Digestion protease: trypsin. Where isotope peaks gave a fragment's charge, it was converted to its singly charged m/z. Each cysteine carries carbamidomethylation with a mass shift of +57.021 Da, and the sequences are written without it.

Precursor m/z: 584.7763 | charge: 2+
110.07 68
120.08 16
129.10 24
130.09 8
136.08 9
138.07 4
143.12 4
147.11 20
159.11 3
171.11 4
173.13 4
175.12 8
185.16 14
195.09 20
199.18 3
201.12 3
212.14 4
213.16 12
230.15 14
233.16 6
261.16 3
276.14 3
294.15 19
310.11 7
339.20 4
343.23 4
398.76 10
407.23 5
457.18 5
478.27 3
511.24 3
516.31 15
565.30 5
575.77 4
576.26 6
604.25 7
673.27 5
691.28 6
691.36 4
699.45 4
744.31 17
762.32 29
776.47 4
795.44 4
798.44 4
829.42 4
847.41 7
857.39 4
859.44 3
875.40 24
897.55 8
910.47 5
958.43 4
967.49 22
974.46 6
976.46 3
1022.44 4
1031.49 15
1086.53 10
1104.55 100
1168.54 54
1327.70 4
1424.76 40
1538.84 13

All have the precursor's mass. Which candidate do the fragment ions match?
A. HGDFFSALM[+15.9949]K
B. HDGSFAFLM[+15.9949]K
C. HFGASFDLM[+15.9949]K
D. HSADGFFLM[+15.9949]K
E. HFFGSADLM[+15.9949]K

A, i.e. HGDFFSALM[+15.9949]K.

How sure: secure, 99%
Peak labels: 110.07 -> H immonium; 1168.54 -> precursor; 762.32 -> b7; 875.40 -> b8; 129.10 -> y1-H2O; 967.49 -> y9-CH4SO; 147.11 -> y1; 195.09 -> b2; 294.15 -> y2; 744.31 -> b7-H2O; 120.08 -> F immonium; 1031.49 -> y9; 230.15 -> y2-CH4SO; 130.09 -> y1-NH3; 847.41 -> a8; 310.11 -> b3; 604.25 -> b5; 576.26 -> precursor-NH3^2; 691.28 -> b6; 974.46 -> y8; 673.27 -> b6-H2O; 457.18 -> b4; 910.47 -> y8-CH4SO; 407.23 -> y3; 565.30 -> y5; 958.43 -> b9-CH4SO; 795.44 -> y7-CH4SO; 1022.44 -> b9; 575.77 -> precursor-H2O^2; 857.39 -> b8-H2O; 343.23 -> y3-CH4SO; 859.44 -> y7; 276.14 -> y2-H2O; 478.27 -> y4